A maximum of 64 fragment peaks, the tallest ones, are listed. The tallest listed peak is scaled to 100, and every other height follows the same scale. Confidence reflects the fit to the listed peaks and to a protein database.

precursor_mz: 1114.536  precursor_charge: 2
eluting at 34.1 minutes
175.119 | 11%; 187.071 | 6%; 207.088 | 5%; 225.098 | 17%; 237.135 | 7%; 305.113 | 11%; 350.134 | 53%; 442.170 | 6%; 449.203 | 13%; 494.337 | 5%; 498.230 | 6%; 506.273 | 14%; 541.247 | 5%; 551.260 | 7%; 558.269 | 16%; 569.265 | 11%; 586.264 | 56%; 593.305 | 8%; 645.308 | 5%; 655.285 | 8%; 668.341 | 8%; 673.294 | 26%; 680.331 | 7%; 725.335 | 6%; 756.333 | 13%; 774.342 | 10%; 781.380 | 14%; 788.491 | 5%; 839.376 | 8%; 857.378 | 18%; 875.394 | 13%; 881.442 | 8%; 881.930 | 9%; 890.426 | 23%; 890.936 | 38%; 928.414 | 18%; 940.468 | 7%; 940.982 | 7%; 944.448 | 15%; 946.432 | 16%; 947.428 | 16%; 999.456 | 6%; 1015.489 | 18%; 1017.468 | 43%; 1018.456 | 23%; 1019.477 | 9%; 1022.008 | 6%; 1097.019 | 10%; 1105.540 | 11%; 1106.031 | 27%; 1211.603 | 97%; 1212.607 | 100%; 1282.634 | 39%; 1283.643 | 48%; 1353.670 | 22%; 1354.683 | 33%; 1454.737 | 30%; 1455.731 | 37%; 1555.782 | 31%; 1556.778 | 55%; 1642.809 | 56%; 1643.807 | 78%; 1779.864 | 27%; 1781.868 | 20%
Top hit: DAYVHSTTAAPVAYTSSPAYR (prob. 99%)
Matched intensity: 88%; Bond coverage: 16 of 20; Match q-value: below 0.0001; Organism: Diaphorina citri; Neutral mass: 2227.057 Da; Stretches of unproven order: D1-A2, P11-V12, P18-Y20
Fragment annotation: [(175.119, "y1"), (187.071, "b2"), (207.088, "int. HS-H2O"), (225.098, "int. HS"), (237.135, "int. VH"), (350.134, "b3"), (449.203, "b4"), (506.273, "y4"), (558.269, "a5"), (586.264, "b5"), (593.305, "y5"), (655.285, "b6-H2O"), (668.341, "y13-H2O++"), (673.294, "b6"), (680.331, "y6"), (756.333, "b7-H2O"), (774.342, "b7"), (781.380, "y7"), (857.378, "b8-H2O"), (875.394, "b8"), (881.442, "y17-H2O++"), (881.930, "y17-NH3++"), (890.426, "y17++"), (928.414, "b9-H2O"), (944.448, "y8"), (946.432, "b9"), (947.428, "b9 M+1"), (999.456, "b10-H2O"), (1015.489, "y9"), (1017.468, "b10"), (1018.456, "b20-H2O++"), (1105.540, "prec-H2O++"), (1106.031, "prec-NH3++"), (1211.603, "y11"), (1212.607, "y11 M+1"), (1282.634, "y12"), (1283.643, "y12 M+1"), (1353.670, "y13"), (1354.683, "y13 M+1"), (1454.737, "y14"), (1455.731, "y14 M+1"), (1555.782, "y15"), (1556.778, "y15 M+1"), (1642.809, "y16"), (1643.807, "y16 M+1"), (1779.864, "y17")]

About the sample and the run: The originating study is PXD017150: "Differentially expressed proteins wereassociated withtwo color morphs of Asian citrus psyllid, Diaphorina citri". The sample derives from Diaphorina citri. Peptides were generated by digestion with trypsin. Mass spectrometer: Q Exactive.